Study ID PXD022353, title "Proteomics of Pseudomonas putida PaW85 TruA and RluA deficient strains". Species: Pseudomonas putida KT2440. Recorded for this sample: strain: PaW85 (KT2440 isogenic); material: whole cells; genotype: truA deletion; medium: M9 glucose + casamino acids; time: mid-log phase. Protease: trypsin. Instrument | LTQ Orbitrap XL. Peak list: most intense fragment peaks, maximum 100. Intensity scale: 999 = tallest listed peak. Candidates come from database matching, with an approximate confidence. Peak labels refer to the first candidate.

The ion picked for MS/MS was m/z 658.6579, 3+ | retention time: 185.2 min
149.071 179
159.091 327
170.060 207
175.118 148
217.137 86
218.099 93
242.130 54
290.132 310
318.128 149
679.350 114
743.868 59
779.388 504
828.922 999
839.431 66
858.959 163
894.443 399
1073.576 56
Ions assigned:
  159.091 immonium W
  175.118 y(1)
  290.132 a(2)
  318.128 b(2)
  679.350 y(10)++
  743.868 y(11)++
  779.388 y(12)++
  828.922 y(13)++
  839.431 y(6)
  894.443 y(14)++
Candidate: WMVAENTFRPPWFHR
Estimated probability: 99%
Modified residues: none
Backbone bonds with an ion: 7 of 14
Protein's organism: Pseudomonas putida
Residues whose order the peaks leave open: N6-R9, P10-H14